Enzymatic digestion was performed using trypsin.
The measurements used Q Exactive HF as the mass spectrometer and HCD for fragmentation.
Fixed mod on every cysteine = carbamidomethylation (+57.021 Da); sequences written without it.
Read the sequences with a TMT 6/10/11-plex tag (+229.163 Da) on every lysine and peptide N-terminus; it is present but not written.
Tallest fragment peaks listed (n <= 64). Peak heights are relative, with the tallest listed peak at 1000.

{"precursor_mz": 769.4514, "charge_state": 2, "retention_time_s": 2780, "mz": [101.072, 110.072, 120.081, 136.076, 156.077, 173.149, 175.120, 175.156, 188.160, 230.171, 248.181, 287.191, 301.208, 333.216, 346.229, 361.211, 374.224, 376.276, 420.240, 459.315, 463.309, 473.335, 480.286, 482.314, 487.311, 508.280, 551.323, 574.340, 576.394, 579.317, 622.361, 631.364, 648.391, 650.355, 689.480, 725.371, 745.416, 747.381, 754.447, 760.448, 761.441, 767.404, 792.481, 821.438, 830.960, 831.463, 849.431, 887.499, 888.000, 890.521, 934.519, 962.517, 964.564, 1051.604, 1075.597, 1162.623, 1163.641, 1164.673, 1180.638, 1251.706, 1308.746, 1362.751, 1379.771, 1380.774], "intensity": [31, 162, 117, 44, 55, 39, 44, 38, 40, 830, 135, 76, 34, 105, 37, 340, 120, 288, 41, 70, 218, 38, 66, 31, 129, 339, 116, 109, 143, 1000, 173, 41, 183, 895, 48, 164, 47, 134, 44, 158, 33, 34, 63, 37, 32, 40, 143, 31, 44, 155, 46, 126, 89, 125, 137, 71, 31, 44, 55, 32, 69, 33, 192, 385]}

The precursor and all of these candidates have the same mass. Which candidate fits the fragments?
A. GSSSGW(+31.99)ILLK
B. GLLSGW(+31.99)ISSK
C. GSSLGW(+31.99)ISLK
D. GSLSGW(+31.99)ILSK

GSLSGW(+31.99)ILSK, choice D. Match counts for b and y ions: 6 for A, 6 for B, 13 for C and 17 for D.

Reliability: fairly confident
Peak labels: y_1 (376.276), y_2 (463.309), y_3 (576.394), y_4 (689.480), y_6 (964.564), y_7 (1051.604), y_8 (1164.673), y_9 (1251.706), b_1 (287.191), b_2 (374.224), b_3 (487.311), b_4 (574.340), b_5 (631.364), b_6 (849.431), b_7 (962.517), b_8 (1075.597), b_9 (1162.623), y_5-NH3 (890.521), a_2 (346.229), a_3 (459.315), a_6 (821.438), a_7 (934.519), precursor-H2O^2+ (760.448), tag ion (230.171)